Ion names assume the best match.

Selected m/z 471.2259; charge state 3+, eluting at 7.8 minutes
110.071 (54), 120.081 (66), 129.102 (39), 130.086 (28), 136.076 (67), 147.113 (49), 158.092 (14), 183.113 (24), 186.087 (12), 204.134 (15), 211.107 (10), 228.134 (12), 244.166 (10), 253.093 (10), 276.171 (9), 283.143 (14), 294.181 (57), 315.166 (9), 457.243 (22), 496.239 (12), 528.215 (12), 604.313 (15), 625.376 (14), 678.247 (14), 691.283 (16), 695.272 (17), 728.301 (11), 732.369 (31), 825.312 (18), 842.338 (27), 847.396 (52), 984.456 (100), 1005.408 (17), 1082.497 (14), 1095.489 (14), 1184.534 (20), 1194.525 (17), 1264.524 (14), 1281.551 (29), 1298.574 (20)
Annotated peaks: y1 = 147.113 | y2 = 294.181 | y3 = 457.243 | y4 = 604.313 | y6 = 732.369 | y7 = 847.396 | y8 = 984.456 | y10 = 1184.534 | y11 = 1298.574 | b2 = 228.134 | b5++ = 283.143 | y1-H2O = 129.102 | y1-NH3 = 130.086 | y2-H2O = 276.171 | y9-H2O = 1095.489 | y11-NH3 = 1281.551 | b2-NH3 = 211.107 | int NA-CO = 158.092 | int NA = 186.087 | int HD = 253.093 | Imm-H = 110.071 | Imm-F = 120.081 | Imm-Y = 136.076
Assignment: LNAEHDGAFYFK (very high, 99%)
PTMs: none; Error: -0.7 ppm; Intensity explained: 74%; Order not fixed by the main ion series: A3-E4, G7-A8

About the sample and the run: Conditions of this sample: material: cells. Peptides were generated by digestion with trypsin. Measurements were performed with Orbitrap Fusion Lumos as the instrument.